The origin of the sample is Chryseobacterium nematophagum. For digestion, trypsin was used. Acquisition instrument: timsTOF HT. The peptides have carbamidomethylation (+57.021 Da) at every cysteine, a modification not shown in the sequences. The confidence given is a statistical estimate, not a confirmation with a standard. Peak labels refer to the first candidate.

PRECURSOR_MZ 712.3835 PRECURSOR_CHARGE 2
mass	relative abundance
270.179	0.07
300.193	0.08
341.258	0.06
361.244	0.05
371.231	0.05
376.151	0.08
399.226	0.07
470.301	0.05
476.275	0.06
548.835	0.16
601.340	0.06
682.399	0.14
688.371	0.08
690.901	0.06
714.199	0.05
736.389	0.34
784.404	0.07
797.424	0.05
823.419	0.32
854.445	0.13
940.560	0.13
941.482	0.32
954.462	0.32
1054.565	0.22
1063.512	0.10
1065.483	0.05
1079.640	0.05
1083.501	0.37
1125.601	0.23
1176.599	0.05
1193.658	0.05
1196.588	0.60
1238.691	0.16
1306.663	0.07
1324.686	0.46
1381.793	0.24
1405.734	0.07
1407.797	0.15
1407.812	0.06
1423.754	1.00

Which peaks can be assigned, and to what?
361.244 (y3) | 476.275 (y4) | 736.389 (y6) | 823.419 (y7) | 954.462 (y8) | 1083.501 (y9) | 1196.588 (y10) | 1324.686 (y11) | 341.258 (b3) | 470.301 (b4) | 601.340 (b5) | 688.371 (b6) | 1063.512 (b9) | 1176.599 (b10) | 1065.483 (y9-H2O) | 1306.663 (y11-H2O) | 1423.754 (precursor) | 371.231 (internal KLE) | 376.151 (internal PYD)

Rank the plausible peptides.
VKLEMSPYDLTK
Certainty: almost certain
Close rivals: none in contention

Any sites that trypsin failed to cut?
1, located after K2.